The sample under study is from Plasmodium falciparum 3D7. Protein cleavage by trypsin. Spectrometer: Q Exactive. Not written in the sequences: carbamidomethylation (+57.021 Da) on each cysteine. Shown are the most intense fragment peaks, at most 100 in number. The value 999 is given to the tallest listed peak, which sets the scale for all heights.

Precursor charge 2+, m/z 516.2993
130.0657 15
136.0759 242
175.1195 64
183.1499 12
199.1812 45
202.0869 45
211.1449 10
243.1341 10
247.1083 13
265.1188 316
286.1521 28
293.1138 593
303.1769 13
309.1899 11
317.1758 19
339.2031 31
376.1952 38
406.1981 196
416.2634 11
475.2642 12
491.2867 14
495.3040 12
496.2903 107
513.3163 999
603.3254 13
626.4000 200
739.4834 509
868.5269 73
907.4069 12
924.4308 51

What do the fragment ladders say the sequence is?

The precursor, m/z 516.2993 with charge state 2+, has neutral mass 1030.584 Da.

Stepping through the y ions from the C-terminus, beginning from water plus a proton (19.018):
y1 175.1195: +156.1017 = R
y2 303.1769: +128.0574 = Q
y3 416.2634: +113.0865 = L/I
y4 513.3163: +97.0529 = P
y5 626.4000: +113.0837 = L/I
y6 739.4834: +113.0834 = L/I
y7 868.5269: +129.0435 = E
Step from the final y ion to the whole peptide (MH+): 163.06 = Y

b-ion series, N-terminus onward, starting at 1.007 (a proton):
b2 293.1138: +292.1065 = a gap that may be E + Y (this step gives no order)
b3 406.1981: +113.0843 = L/I

YELIPLQR, calculated mass 1030.581 Da, is the peptide that was matched. The ladders do not distinguish L from I.

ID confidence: 0.99
Assignments:
y1 +R 175.1195
y2 +Q 303.1769
y3 +L 416.2634
y4 +P 513.3163
y5 +I 626.4000
y6 +L 739.4834
y7 +E 868.5269
b2 +YE 293.1138
b3 +L 406.1981
y2-NH3 286.1521
y4-H2O 495.3040
y4-NH3 496.2903
a2 265.1188
int(IP-CO) 183.1499
int(IP) 211.1449
int(EL) 243.1341
int(PLQ) 339.2031
Y immonium 136.0759